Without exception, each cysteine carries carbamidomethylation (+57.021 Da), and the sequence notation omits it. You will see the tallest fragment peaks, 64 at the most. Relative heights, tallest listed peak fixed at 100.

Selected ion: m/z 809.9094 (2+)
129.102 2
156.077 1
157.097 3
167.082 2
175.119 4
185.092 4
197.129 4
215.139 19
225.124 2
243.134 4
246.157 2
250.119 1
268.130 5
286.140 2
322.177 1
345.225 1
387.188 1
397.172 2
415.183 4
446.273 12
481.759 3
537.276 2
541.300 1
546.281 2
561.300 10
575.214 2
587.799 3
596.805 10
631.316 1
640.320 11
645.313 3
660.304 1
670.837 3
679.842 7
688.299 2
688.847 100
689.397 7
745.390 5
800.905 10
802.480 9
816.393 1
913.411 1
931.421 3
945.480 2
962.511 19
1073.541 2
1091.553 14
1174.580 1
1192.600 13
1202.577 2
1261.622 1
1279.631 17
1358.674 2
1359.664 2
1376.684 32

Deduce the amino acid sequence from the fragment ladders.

The neutral mass is 1617.804 Da for the 2+ precursor at m/z 809.9094.

Beginning at water plus a proton (19.018), read the y ions from the C-terminus:
y1 175.119: +156.101 = R
y2 246.157: +71.038 = A
y3 345.225: +99.068 = V
y4 446.273: +101.048 = T
y5 561.300: +115.027 = D
y6 689.397: +128.097 = K
y7 802.480: +113.083 = L/I
y8 962.511: +160.031 = C(+57.02)
y9 1091.553: +129.042 = E
y10 1192.600: +101.047 = T
y11 1279.631: +87.031 = S
y12 1376.684: +97.053 = P
Going from the last y ion to the whole peptide (MH+): 242.13 = a gap (could be E + L/I, or K + N, in either order)

The steps fix [242.13 Da]PSTECLKDTVAR, where a mass stands for residues that they leave open. Read L as L or I.

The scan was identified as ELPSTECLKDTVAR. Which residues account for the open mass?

242.13: EL, 242.127 by calculation
Calculated mass 1617.803 Da; observed 1617.804 Da.

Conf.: firm
Explained peaks:
- 157.097: PS-CO internal
- 167.082: PS-H2O internal
- 175.119: y1
- 185.092: PS internal
- 215.139: a2
- 225.124: b2-H2O
- 243.134: b2
- 246.157: y2
- 268.130: PST-H2O internal
- 286.140: PST internal
- 322.177: b3-H2O
- 345.225: y3
- 387.188: DTVA internal
- 415.183: PSTE internal
- 446.273: y4
- 481.759: y8++
- 537.276: y9-H2O++
- 546.281: y9++
- 561.300: y5
- 575.214: PSTEC internal
- 587.799: y10-H2O++
- 596.805: y10++
- 631.316: y11-H2O++
- 640.320: y11++
- 679.842: y12-H2O++
- 688.299: PSTECL internal
- 688.847: y12++
- 689.397: y6
- 745.390: y13++
- 800.905: precursor-H2O++
- 802.480: y7
- 945.480: y8-NH3
- 962.511: y8
- 1073.541: y9-H2O
- 1091.553: y9
- 1192.600: y10
- 1261.622: y11-H2O
- 1279.631: y11
- 1358.674: y12-H2O
- 1359.664: y12-NH3
- 1376.684: y12